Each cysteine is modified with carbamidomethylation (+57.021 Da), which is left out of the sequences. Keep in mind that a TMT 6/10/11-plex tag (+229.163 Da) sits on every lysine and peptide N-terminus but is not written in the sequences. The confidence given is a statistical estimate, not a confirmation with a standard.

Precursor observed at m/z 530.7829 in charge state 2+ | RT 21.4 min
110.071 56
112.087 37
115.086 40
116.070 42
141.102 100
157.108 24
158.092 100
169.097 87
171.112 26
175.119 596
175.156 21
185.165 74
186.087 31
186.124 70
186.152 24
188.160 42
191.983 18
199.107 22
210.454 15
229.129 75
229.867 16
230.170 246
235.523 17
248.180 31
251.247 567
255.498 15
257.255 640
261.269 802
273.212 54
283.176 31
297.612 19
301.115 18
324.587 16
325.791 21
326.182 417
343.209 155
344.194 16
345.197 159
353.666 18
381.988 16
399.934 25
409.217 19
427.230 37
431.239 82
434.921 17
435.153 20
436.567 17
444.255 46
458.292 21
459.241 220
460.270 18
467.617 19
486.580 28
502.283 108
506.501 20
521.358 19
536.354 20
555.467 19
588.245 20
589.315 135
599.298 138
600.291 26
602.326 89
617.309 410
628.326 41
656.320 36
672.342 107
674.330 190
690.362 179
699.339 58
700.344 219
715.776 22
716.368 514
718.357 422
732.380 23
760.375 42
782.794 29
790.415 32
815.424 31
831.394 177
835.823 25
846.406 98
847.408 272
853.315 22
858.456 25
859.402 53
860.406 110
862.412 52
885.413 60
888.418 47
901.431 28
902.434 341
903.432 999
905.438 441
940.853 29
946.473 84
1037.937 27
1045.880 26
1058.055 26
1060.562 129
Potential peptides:
1) DNASTPAR [99%]
Modified residues: only the fixed ones
Molecular formula: C40[13C]4H74N13[15N]O16
Monoisotopic mass: 1059.5512 Da
Mass error: +0.1 ppm
From protein: Nucleolin (MGAL_10B047439, A0A8B6EPX2)
Taxon: Mytilus galloprovincialis
Neutral mass: 1059.551 Da
Order taken from the database: A3-S4, P6-A7
Annotation: 112.087: immonium R-NH3, 157.108: y1-H2O, 158.092: y1-NH3, 175.119: y1, 229.129: y2-NH3, 230.170: tag ion, 326.182: y3-NH3, 343.209: y3, 345.197: b1, 427.230: y4-NH3, 444.255: y4, 459.241: b2, 502.283: a3, 589.315: a4, 599.298: b4-H2O, 602.326: y6, 617.309: b4, 690.362: a5, 699.339: y7-NH3, 700.344: b5-H2O, 716.368: y7, 718.357: b5, 1060.562: parent

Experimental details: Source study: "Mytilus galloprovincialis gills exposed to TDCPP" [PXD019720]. The material is from Mytilus galloprovincialis. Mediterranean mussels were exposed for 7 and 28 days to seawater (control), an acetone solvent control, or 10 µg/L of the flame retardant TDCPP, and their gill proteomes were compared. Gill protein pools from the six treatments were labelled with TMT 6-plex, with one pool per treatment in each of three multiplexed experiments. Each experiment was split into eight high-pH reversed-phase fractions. Experimental condition: run type: fraction series; material: gills; mixed conditions: control, solvent control (acetone) and TDCPP 10 µg/L at 7 and 28 days; extract: high pH reversed-phase peptide fraction; fraction: fraction 1. For digestion, trypsin was used. Acquisition was done on LTQ Orbitrap Elite.